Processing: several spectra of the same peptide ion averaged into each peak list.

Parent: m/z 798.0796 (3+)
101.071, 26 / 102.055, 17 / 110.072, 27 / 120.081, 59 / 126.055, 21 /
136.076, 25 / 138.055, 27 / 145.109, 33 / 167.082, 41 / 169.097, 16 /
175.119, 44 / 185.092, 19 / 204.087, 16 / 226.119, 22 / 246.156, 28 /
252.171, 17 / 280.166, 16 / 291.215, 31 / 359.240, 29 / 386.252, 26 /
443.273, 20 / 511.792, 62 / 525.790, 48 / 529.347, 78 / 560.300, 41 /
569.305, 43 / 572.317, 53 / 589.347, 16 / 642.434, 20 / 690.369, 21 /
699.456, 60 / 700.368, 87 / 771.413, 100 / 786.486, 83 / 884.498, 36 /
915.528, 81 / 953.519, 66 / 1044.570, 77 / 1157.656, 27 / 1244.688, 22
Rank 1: [+144.1021]-LGAGEQALS[+79.9663]PSLEESGLGLLAR (95%)
Mods: an iTRAQ 4-plex tag on the N-terminus and phosphorylation on S9; Formula: C97[13C]3H171N27[15N]O37P; Monoisotopic mass: 2391.2169 Da; Intensity explained: 62%; Protein match: Trinucleotide repeat-containing gene 18 protein (Tnrc18, Q80WC3); Residues: 1781-1802; Taxon: Mus musculus
Ions assigned: 101.071 is imm. Q | 102.055 is imm. E | 145.109 is whole tag | 167.082 is int(PS-H2O) | 175.119 is y1 | 185.092 is int(PS) | 246.156 is y2 | 359.240 is y3 | 386.252 is b3 | 443.273 is b4 | 529.347 is y5 | 572.317 is b5 | 642.434 is y6 | 699.456 is y7 | 771.413 is b7 | 786.486 is y8 | 884.498 is b8 | 915.528 is y9 | 953.519 is b9-H3PO4 | 1044.570 is y10 | 1157.656 is y11 | 1244.688 is y12

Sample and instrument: Sample origin: Mus musculus. Fragmentation type: HCD.